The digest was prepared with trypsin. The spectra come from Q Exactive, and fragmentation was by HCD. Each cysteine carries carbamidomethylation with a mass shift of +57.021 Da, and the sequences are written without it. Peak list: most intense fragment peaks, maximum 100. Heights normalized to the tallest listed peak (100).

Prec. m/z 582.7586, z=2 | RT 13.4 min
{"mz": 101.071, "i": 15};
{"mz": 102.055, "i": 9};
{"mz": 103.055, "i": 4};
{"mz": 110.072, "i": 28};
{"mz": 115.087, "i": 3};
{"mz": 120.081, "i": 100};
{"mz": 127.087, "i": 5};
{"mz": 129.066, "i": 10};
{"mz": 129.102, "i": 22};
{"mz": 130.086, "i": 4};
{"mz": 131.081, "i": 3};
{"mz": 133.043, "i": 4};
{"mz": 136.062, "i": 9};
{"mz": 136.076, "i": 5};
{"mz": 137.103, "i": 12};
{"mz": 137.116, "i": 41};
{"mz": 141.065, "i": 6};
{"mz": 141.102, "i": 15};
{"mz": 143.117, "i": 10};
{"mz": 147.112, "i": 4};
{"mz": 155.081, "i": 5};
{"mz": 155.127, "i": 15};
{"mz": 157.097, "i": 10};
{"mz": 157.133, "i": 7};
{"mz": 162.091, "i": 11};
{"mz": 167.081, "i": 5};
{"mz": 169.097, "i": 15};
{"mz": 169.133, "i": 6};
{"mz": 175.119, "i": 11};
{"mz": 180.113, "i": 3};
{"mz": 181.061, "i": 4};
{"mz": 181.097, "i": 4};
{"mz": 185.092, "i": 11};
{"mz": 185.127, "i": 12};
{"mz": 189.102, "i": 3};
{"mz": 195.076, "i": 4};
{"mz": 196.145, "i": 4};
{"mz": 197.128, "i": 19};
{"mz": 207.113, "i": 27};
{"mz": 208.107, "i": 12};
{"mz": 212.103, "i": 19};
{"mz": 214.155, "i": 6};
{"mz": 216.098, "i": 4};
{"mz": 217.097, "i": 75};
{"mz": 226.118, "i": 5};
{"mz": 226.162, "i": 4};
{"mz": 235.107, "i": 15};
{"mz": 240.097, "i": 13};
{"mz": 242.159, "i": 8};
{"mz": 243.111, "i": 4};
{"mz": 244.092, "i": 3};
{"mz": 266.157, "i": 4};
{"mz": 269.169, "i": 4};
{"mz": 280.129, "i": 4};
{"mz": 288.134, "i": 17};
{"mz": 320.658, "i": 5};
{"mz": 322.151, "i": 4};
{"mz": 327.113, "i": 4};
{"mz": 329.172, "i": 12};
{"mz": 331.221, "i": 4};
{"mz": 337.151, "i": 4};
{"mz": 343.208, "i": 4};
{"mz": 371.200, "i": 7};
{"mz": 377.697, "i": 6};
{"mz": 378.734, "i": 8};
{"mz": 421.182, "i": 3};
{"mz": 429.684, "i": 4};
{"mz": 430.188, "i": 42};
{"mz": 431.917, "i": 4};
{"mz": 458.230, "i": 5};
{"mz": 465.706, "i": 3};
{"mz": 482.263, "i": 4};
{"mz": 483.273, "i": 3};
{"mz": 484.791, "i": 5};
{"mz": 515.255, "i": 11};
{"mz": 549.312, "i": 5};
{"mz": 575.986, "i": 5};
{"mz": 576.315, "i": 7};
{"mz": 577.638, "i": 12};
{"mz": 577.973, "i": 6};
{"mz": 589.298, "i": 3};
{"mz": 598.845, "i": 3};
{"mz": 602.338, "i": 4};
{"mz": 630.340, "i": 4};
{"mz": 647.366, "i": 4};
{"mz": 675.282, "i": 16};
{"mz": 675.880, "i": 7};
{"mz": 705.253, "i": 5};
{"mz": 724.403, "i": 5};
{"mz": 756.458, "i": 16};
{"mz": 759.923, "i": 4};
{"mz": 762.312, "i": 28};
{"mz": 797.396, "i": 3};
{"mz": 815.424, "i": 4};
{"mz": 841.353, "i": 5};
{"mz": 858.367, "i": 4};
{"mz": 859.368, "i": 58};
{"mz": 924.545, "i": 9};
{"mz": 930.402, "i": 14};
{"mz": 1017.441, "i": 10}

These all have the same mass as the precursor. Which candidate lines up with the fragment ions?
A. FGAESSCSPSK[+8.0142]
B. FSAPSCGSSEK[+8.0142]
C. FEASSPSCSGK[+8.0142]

FSAPSCGSSEK[+8.0142], choice B. How many b and y ions does each candidate match? 4 for A, 12 for B and 3 for C.

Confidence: 99%
What each peak is:
- 120.081: imm(F)
- 217.097: b2-H2O
- 859.368: y8
- 430.188: y8²⁺
- 137.116: y1-H2O
- 762.312: y7
- 207.113: a2
- 288.134: b3-H2O
- 675.282: y6
- 235.107: b2
- 155.127: y1
- 141.102: int. AP-CO
- 169.097: int. AP
- 930.402: y9
- 515.255: y5
- 185.092: int. PS
- 157.097: int. PS-CO
- 1017.441: y10
- 102.055: imm(E)
- 371.200: y3
- 841.353: y8-H2O
- 458.230: y4
- 167.081: int. PS-H2O
- 133.043: imm(C(cam))
- 266.157: y2-H2O
- 465.706: y9²⁺
- 421.182: y8-H2O²⁺